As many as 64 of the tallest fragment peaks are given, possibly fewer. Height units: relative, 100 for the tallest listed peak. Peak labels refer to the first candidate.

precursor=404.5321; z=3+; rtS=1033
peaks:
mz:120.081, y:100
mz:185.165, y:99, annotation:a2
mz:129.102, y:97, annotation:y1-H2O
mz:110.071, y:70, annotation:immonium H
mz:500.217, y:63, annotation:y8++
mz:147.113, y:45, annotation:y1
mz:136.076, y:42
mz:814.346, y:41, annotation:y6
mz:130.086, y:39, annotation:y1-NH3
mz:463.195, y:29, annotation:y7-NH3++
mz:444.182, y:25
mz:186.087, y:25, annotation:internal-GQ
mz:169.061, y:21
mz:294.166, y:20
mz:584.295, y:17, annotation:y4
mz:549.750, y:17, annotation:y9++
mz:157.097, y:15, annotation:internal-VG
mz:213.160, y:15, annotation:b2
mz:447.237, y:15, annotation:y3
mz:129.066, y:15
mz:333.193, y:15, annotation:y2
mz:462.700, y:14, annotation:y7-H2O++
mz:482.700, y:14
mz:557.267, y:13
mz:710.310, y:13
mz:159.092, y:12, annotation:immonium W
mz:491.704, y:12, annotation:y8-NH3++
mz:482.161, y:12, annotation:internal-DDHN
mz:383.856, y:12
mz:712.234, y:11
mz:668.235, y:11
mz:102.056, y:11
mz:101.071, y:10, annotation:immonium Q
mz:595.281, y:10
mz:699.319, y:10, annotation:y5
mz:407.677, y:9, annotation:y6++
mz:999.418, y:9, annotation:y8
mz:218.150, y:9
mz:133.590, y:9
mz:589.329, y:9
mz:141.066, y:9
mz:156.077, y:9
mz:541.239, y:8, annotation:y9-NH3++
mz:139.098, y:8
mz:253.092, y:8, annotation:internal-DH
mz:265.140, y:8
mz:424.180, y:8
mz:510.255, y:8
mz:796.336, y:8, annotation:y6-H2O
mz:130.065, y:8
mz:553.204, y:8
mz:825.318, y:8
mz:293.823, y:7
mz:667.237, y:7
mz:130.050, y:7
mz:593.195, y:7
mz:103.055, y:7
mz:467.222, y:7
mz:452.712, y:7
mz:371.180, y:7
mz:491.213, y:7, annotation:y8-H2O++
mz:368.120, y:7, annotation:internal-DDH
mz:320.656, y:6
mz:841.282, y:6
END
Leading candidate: LVGQDDHNWK
Estimated probability: 0.99
Calculated mass: 1210.5731 Da; Precursor error: +1.1 ppm; Explained intensity: 60%; Bond coverage: 8 of 9

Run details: Sampled organism(s): Homo sapiens. Sample details: method: Q Exactive, LC-MS/MS. How were the ions fragmented? By HCD.